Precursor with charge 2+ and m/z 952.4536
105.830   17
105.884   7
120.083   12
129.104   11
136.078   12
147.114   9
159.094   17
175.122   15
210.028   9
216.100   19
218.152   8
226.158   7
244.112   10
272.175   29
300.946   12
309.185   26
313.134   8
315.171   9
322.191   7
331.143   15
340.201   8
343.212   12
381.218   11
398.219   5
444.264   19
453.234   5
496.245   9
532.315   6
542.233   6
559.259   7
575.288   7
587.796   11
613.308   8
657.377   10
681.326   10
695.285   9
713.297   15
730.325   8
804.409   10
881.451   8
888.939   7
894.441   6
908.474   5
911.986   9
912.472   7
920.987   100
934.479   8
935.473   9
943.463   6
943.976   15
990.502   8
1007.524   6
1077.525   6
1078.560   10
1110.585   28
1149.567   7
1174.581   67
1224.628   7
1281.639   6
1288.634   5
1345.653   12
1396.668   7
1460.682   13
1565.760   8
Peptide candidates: {"WGSIDGNPSWM(+15.99)NVTAPR": "99%"}
Modifications: oxidation on M11
Precursor error: +12.8 ppm
Backbone bonds with an ion: 14 of 16
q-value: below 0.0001
Ions assigned:
105.830   17 (?)
105.884   7 (?)
120.083   12 (?)
129.104   11 (?)
136.078   12 (?)
147.114   9 (?)
159.094   17 (imm W)
175.122   15 (y1)
210.028   9 (?)
216.100   19 (?)
218.152   8 (?)
226.158   7 (?)
244.112   10 (b2)
272.175   29 (y2)
300.946   12 (?)
309.185   26 (?)
313.134   8 (b3-H2O)
315.171   9 (int. NVT)
322.191   7 (?)
331.143   15 (b3)
340.201   8 (?)
343.212   12 (y3)
381.218   11 (?)
398.219   5 (?)
444.264   19 (y4)
453.234   5 (?)
496.245   9 (?)
532.315   6 (?)
542.233   6 (?)
559.259   7 (b5)
575.288   7 (?)
587.796   11 (y10^2)
613.308   8 (?)
657.377   10 (y6)
681.326   10 (?)
695.285   9 (?)
713.297   15 (b7-NH3)
730.325   8 (b7)
804.409   10 (y7)
881.451   8 (?)
888.939   7 (?)
894.441   6 (?)
908.474   5 (?)
911.986   9 (?)
912.472   7 (?)
920.987   100 (?)
934.479   8 (?)
935.473   9 (?)
943.463   6 (prec-H2O^2)
943.976   15 (?)
990.502   8 (y8)
1007.524   6 (?)
1077.525   6 (y9)
1078.560   10 (?)
1110.585   28 (y10-CH4SO)
1149.567   7 (?)
1174.581   67 (y10)
1224.628   7 (y11-CH4SO)
1281.639   6 (?)
1288.634   5 (y11)
1345.653   12 (y12)
1396.668   7 (?)
1460.682   13 (y13)
1565.760   8 (?)
Likely co-fragmented peptide: KPNPEDAAALAM(+15.99)AIDYAK, 2+, precursor 952.99. Ions: y1 147.114, y2 218.152, b2 226.158, b3 340.201, y3 381.218, y4 496.245, b6 681.326, b9 894.441, b10 1007.524

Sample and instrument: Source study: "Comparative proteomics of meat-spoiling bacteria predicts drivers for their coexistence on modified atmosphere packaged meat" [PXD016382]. Sample conditions: material: bacterial cells; medium: meat simulation medium; time: exponential growth phase. Digest: trypsin. How were the spectra acquired? On Q Exactive HF-X, using HCD.